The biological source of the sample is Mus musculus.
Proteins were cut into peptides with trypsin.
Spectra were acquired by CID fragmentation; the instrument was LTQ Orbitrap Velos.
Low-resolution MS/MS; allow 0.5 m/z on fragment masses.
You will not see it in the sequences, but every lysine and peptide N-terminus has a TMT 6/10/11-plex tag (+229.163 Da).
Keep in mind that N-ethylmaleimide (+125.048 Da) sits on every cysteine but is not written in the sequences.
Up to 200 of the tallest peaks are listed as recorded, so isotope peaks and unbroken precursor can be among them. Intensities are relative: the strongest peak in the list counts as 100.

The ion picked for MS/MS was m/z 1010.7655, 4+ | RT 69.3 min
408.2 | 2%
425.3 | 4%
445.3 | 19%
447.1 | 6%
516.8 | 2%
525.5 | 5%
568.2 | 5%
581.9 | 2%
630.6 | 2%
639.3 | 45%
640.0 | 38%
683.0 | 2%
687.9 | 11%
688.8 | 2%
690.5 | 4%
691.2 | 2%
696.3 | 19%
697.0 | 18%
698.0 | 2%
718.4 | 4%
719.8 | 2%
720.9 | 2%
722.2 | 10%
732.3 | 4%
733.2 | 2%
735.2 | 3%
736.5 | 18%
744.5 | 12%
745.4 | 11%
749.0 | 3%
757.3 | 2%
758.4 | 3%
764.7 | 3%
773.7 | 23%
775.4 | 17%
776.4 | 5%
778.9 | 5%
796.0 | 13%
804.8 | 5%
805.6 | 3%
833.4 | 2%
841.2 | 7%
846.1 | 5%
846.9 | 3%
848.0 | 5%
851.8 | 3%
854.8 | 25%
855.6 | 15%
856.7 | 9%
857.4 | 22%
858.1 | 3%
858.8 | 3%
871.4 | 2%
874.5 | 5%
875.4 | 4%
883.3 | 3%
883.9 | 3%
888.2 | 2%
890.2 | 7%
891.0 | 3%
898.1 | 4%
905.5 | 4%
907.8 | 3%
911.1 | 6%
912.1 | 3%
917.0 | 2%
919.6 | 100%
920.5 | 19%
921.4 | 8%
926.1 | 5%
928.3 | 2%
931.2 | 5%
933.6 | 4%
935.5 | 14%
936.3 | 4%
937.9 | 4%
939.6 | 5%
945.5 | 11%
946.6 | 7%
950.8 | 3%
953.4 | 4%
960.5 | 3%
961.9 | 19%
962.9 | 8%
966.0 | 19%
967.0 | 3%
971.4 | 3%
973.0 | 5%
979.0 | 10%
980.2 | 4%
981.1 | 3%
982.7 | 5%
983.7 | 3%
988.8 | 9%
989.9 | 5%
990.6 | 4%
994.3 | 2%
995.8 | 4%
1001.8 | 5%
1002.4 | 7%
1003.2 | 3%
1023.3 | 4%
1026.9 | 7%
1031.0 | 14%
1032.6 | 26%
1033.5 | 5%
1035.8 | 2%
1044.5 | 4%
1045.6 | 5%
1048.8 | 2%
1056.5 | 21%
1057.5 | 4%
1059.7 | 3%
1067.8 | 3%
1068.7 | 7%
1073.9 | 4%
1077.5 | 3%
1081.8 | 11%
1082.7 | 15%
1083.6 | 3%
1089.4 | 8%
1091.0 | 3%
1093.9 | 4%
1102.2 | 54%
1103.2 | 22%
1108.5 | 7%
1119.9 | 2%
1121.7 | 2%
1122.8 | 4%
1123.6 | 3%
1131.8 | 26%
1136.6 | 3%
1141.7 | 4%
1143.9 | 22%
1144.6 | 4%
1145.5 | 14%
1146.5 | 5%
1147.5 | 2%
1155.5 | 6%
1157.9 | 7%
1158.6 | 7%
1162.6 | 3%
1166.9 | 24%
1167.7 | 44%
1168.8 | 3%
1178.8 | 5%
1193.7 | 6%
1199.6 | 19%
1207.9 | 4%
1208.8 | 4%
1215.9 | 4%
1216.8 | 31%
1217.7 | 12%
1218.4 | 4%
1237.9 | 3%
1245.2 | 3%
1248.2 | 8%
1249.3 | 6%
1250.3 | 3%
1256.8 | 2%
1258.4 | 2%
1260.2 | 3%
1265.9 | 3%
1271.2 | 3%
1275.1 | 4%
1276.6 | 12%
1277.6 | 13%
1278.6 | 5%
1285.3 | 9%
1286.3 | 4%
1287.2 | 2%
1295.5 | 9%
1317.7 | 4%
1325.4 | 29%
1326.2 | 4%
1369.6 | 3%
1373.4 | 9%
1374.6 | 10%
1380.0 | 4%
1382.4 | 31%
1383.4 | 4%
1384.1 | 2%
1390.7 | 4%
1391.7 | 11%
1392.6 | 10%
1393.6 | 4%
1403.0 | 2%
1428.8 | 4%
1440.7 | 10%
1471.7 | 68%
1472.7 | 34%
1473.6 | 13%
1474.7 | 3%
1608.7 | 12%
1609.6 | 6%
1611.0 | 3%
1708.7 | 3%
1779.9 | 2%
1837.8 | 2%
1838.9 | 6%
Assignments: y4+ (445.3); y7+ +GTD (718.4); y8+ +G (775.4); y9+ +V (874.5); y10+ +A (945.5); y12+ +TV (1145.5); y14+ +GD (1317.7); y15+ +G (1374.6); y16+ +P (1471.7); y16++ (736.5); y17+ +H (1608.7); y21++ (988.8); y23++ +PE (1102.2); y24++ +E (1166.9); y25++ +Y (1248.2); y28++ +NPG (1382.4); b5+ (1162.6); b6+ +D (1277.6); b6++ (639.3); b7+ +N (1391.7); b7++ (696.3); b9++ +PG (773.7); b11+ +YE (1837.8); b11++ (919.6); b15++ (1131.8); b17++ +AV (1216.8); b18++ +H (1285.3); b22+++ (966.0); b25+++ +TVA (1056.5); b26+++ +V (1089.4); b30+++ (1199.6); y17-H2O++ (796.0); y18++ or b10++ (854.8); y9-NH3+ or b18+++ (857.4); y27++ or b19-NH3++ (1325.4); y8+ isotope (776.4); y9+ isotope (875.4); y10+ isotope (946.6); y12+ isotope (1146.5); b6+ isotope (1278.6); b7+ isotope (1392.6); y16+ isotope (1472.7); y17+ isotope (1609.6)
Possible identities:
- KCFSIDNPGYEPEVVAVHPGGDTVAVGGTDGNVR, probability 99%
Mods: only the fixed ones
Elemental formula: C171[13C]8H277N45[15N]2O57S
Monoisotopic mass: 4039.0151 Da
Matched intensity: 48%
Cleavages seen: 18 of 33
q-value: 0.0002
Protein's organism: Mus musculus
Measured neutral mass: 4039.033 Da